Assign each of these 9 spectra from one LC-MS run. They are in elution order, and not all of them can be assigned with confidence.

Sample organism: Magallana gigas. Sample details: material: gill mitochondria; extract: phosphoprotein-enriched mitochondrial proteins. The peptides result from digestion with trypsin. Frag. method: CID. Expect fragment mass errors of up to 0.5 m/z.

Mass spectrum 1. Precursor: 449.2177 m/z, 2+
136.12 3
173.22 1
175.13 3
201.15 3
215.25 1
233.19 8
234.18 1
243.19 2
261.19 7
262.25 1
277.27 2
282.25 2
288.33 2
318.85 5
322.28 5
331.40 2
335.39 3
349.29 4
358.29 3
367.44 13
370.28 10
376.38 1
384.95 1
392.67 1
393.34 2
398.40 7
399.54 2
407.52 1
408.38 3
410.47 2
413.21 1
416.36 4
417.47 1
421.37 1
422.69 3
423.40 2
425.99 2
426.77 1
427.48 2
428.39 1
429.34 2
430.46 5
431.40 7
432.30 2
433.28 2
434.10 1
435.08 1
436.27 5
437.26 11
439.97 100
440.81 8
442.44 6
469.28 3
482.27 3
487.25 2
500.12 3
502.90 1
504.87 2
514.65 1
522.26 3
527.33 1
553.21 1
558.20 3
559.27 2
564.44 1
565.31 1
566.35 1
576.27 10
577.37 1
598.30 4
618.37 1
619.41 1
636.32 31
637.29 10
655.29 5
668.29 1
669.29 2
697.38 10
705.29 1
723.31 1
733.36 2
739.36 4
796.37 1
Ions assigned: 175.13 -> y_1 | 416.36 -> y_3 | 576.27 -> y_4 | 739.36 -> y_5 | 370.28 -> y_5++ | 322.28 -> b_3 | 482.27 -> b_4 | 439.97 -> p-H2O++ | 136.12 -> imm. Y | 417.47 -> y_3 isotope | 577.37 -> y_4 isotope
Possible sequences:
* TGYC[Carbamidomethyl]QLR (80%)
* something else (20%)
Observed mass: 896.421 Da

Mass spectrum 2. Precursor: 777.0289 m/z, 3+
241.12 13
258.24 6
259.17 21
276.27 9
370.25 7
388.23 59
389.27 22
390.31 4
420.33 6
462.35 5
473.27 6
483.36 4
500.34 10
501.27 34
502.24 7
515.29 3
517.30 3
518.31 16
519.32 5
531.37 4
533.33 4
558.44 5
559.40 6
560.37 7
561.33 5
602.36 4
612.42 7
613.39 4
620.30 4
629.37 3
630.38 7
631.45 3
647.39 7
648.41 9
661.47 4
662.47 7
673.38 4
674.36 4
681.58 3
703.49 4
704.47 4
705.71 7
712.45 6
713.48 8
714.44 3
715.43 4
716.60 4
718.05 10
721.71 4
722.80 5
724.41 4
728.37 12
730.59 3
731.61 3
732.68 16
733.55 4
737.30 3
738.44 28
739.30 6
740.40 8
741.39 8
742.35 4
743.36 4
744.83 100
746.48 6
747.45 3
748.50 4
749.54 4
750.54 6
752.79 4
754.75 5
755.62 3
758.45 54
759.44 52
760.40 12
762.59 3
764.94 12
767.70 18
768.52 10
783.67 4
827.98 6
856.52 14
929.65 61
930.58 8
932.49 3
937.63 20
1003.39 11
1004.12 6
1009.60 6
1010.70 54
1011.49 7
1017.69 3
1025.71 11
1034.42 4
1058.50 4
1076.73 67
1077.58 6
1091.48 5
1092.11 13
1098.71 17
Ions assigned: -
Possible sequences: no peptide assigned
Observed mass: 2328.065 Da

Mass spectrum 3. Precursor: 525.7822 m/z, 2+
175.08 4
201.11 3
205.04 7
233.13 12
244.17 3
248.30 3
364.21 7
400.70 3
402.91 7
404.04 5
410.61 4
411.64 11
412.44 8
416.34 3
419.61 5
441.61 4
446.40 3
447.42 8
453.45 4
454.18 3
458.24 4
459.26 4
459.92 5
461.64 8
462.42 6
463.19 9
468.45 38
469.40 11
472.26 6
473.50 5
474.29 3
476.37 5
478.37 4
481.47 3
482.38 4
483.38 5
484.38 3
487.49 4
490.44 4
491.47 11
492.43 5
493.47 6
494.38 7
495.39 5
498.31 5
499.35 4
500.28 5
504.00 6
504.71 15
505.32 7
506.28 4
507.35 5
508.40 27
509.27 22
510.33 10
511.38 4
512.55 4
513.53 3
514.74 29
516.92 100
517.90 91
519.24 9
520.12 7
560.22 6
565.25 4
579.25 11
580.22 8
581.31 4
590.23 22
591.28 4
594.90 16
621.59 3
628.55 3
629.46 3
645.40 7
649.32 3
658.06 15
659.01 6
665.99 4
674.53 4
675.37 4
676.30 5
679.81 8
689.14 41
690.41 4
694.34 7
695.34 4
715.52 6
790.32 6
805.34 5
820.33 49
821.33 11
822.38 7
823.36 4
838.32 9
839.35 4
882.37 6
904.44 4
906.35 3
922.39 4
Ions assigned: -
Possible sequences: no reliable match
Observed mass: 1049.550 Da

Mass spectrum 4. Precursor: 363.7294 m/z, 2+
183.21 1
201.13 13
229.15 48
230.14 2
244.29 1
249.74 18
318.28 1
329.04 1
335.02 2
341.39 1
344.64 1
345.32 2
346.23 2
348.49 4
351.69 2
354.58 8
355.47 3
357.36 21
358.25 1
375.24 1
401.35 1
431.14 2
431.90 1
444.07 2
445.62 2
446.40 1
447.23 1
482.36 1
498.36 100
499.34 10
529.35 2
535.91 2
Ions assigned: -
Possible sequences: no reliable match
Observed mass: 725.444 Da

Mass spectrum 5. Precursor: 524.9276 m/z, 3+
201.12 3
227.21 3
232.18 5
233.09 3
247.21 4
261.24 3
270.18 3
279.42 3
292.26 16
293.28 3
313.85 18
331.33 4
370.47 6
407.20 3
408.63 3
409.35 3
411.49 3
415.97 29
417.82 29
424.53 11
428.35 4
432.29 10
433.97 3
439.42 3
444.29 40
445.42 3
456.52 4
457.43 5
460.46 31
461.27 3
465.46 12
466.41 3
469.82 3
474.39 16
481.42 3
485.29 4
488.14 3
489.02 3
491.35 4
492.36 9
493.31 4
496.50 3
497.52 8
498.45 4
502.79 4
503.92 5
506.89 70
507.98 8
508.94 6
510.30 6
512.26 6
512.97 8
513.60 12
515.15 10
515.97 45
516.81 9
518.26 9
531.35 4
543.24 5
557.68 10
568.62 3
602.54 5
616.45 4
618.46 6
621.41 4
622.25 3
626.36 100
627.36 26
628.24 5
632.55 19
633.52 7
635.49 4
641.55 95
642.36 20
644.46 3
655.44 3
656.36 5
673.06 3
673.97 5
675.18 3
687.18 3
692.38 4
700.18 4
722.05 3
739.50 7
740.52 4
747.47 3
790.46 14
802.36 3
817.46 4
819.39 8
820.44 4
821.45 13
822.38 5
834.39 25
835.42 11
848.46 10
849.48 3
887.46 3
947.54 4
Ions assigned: -
Possible sequences: no peptide assigned
Observed mass: 1571.761 Da

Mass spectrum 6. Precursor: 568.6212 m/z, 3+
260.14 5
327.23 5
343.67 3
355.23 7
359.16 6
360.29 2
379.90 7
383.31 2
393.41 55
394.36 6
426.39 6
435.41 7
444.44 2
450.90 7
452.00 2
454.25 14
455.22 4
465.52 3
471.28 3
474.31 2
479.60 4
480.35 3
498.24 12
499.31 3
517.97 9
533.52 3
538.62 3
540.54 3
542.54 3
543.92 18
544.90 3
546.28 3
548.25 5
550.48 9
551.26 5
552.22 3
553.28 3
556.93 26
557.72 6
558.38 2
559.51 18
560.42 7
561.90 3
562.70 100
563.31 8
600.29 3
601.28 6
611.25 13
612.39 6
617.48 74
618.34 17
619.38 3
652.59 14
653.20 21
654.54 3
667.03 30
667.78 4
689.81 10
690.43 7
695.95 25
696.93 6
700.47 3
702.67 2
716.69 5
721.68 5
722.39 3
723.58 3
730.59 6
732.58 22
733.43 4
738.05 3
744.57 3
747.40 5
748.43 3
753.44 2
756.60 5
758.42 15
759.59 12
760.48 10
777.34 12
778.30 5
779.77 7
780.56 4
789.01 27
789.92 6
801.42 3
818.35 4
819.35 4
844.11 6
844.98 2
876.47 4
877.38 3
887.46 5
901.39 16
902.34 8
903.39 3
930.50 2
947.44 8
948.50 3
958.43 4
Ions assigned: -
Possible sequences: no confident match
Observed mass: 1702.842 Da

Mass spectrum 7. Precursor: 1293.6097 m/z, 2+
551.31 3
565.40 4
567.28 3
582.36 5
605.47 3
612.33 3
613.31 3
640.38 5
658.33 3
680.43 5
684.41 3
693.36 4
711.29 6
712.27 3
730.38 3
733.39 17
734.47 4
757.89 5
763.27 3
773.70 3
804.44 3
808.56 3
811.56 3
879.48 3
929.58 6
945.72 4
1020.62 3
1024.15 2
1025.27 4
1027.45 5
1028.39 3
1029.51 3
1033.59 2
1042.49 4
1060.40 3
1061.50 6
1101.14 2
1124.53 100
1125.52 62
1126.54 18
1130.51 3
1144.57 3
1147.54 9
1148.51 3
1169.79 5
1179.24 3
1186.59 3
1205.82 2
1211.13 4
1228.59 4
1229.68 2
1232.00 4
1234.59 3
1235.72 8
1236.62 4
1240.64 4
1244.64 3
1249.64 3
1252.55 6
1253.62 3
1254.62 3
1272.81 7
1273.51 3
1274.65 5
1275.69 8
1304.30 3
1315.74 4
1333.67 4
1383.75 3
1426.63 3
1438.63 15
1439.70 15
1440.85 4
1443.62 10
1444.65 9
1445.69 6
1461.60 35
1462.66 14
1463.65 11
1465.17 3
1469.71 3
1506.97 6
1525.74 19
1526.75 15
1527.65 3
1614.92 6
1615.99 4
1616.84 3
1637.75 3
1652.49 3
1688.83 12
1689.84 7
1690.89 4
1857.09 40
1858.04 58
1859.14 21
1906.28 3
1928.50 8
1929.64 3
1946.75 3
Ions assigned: -
Possible sequences: unknown
Observed mass: 2585.205 Da

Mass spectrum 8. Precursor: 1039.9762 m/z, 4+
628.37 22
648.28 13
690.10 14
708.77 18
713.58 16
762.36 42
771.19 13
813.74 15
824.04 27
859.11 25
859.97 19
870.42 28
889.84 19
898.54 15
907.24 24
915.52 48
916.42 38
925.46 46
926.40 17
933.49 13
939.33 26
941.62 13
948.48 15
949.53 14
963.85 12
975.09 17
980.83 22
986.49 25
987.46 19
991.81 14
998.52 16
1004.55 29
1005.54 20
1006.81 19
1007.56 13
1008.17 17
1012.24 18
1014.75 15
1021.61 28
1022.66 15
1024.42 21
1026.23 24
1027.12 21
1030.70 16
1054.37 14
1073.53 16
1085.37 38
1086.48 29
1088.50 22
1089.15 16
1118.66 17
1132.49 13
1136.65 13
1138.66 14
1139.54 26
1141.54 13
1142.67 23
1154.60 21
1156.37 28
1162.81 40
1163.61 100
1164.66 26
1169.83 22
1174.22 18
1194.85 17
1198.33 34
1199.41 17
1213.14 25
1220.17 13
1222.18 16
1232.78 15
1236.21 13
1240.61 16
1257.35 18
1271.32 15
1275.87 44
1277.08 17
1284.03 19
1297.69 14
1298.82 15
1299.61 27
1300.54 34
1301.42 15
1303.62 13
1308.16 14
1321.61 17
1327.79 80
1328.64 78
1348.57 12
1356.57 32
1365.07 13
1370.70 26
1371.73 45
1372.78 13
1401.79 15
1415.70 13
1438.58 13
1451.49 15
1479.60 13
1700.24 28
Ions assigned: -
Possible sequences: not identified
Observed mass: 4155.876 Da

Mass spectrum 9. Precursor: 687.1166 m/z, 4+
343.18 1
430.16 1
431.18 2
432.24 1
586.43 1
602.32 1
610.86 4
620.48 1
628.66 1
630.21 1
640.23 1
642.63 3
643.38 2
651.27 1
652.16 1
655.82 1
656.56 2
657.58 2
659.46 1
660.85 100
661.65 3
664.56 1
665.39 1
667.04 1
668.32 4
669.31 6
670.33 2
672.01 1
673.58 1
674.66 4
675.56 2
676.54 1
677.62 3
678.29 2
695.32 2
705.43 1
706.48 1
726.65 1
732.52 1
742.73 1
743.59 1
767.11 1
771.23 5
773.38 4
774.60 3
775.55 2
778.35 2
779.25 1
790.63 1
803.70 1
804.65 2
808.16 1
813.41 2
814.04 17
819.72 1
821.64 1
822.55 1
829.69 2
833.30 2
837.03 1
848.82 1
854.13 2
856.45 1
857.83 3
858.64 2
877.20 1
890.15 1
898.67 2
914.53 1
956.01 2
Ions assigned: -
Possible sequences: unidentified
Observed mass: 2744.437 Da